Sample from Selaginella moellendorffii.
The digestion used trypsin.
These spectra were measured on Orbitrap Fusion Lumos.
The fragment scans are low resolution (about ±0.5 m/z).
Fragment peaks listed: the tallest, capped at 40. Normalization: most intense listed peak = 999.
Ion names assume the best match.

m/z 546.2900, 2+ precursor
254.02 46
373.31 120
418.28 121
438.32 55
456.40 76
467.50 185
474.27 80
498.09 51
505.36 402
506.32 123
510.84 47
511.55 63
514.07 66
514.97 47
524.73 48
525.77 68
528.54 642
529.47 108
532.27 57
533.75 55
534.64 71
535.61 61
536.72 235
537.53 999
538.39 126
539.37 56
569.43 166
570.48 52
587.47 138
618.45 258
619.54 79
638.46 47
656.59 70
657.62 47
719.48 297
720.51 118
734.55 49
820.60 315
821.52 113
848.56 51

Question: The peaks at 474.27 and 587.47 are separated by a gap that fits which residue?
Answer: The gap amounts to 113.20; the matching residue is leucine or isoleucine (L/I) at residue mass 113.08.

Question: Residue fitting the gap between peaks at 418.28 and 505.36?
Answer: That is a gap of 87.08, so it matches serine (S) (residue mass 87.03).

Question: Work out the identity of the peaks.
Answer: 373.31 (b4); 418.28 (y3); 456.40 (b5-H2O); 467.50 (y8²⁺); 474.27 (b5); 505.36 (y4); 506.32 (y4+i); 510.84 (y9²⁺); 537.53 (precursor-H2O²⁺); 569.43 (b6-H2O); 570.48 (b6-H2O+i); 587.47 (b6); 618.45 (y5); 619.54 (y5+i); 656.59 (b7-H2O); 719.48 (y6); 720.51 (y6+i); 820.60 (y7); 821.52 (y7+i)

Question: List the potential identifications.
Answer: ASLTTLSNER
Reliability: 99%

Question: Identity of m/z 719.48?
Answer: m/z 719.48 corresponds to y6, i.e. the last 6 residues (TLSNER), charge 1+.

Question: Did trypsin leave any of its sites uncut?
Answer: No missed sites.

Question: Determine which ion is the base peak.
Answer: Peak at m/z 537.53, assigned precursor-H2O²⁺: the whole peptide after loss of water.

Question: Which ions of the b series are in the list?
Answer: b4, b5 and b6.